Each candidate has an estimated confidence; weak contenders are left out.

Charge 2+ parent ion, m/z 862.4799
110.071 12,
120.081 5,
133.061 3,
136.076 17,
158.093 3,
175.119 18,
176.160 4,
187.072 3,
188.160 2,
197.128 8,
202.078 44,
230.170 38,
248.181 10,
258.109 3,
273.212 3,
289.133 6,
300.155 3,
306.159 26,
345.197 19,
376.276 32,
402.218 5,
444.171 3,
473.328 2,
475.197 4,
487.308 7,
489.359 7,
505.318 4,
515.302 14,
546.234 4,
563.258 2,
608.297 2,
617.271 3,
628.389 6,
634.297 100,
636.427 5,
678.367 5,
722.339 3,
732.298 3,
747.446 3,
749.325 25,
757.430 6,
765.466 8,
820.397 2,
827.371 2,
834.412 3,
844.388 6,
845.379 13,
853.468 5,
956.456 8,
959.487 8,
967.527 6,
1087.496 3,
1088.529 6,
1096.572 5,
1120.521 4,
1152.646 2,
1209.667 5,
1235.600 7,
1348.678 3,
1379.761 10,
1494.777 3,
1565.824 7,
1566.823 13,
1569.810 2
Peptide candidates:
* (tmt)-DGIIESDEFIK(tmt): 99%
PTMs: a TMT 6/10/11-plex tag on the N-terminus and a TMT 6/10/11-plex tag on K11
Chemical formula: C72[13C]8H128N14[15N]2O25
Theoretical neutral mass: 1722.9446 Da
Bond coverage: 9 of 10
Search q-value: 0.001
Measured neutral mass: 1722.945 Da
Matched peaks:
| m/z | ion |
|---|---|
| 230.17 | whole tag |
| 376.28 | y1 |
| 345.20 | b1 |
| 515.30 | b3 |
| 1379.76 | y10 |
| 765.47 | y4 |
| 959.49 | b7 |
| 1235.60 | b9 |
| 487.31 | a3 |
| 489.36 | y2 |
| 967.53 | y6 |
| 757.43 | b5 |
| 1088.53 | b8 |
| 628.39 | b4 |
| 1209.67 | y8 |
| 1096.57 | y7 |
| 120.08 | F immonium |
| 853.47 | precursor-H2O^2 |
| 402.22 | b2 |
| 636.43 | y3 |
| 1348.68 | b10 |

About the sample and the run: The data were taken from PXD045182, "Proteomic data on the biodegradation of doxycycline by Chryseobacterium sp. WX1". The specimen is from Chryseobacterium sp. P567. Experimental condition: strain: WX1; material: cells; time: 24 h; medium: doxycycline degradation medium. Proteolysis: trypsin. The measurements used Orbitrap Exploris 480 as the mass spectrometer and HCD for fragmentation.